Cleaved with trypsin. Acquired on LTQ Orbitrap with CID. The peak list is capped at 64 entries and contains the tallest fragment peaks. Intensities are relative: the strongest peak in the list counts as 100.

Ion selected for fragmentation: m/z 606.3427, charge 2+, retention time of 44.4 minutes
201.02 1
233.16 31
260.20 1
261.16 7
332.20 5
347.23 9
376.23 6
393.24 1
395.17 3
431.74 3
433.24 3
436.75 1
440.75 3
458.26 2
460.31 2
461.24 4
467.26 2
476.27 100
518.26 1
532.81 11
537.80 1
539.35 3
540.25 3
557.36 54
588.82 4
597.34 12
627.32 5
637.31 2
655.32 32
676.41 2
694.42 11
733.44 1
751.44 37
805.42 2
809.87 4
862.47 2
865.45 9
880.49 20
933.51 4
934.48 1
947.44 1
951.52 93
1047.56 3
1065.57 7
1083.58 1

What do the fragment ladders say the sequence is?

The precursor appears at m/z 606.3427 with charge 2+; its neutral mass is 1210.671 Da.

The y series goes from the C-terminus, and its starting value is water plus a proton (19.018):
y2 260.20: +241.18 = a gap consistent with K + L/I
y3 347.23: +87.03 = S
y4 460.31: +113.08 = L/I
y5 557.36: +97.05 = P
y6 694.42: +137.06 = H
y7 751.44: +57.02 = G
y8 880.49: +129.05 = E
y9 951.52: +71.03 = A
Between the last y ion and the whole peptide (MH+): 260.16 = a gap consistent with F + L/I

With a proton (1.007) as the starting point, the b ladder from the N-terminus reads:
b2 261.16: +260.15 = a gap consistent with F + L/I
b3 332.20: +71.04 = A
b4 461.24: +129.04 = E
b5 518.26: +57.02 = G
b6 655.32: +137.06 = H
b8 865.45: +210.13 = a gap consistent with L/I + P
b10 1065.57: +200.12 = a gap consistent with L/I + S, or T + V
MH+ - H2O - last b ion: 128.10 = K

Between the cleavages of b 1065.57 and y 260.20, by the precursor mass: 113.08 = L/I

From these steps alone: {260.15}AEGHPLSLK. Each L may be isoleucine.

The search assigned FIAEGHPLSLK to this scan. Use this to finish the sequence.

260.15: FI, 260.152 by calculation
Whole peptide: calculated 1210.671 Da, measured 1210.671.

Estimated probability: 99%
Fragment ions:
mz,ion
260.20,y2
347.23,y3
460.31,y4
557.36,y5
694.42,y6
751.44,y7
376.23,y7 2+
880.49,y8
440.75,y8 2+
951.52,y9
476.27,y9 2+
532.81,y10 2+
261.16,b2
332.20,b3
461.24,b4
518.26,b5
655.32,b6
865.45,b8
1065.57,b10
539.35,y5-H2O
676.41,y6-H2O
733.44,y7-H2O
862.47,y8-H2O
431.74,y8-H2O 2+
933.51,y9-H2O
467.26,y9-H2O 2+
637.31,b6-H2O
934.48,b9-H2O
1047.56,b10-H2O
233.16,a2
433.24,a4
627.32,a6
597.34,precursor-H2O 2+
395.17,AEGH internal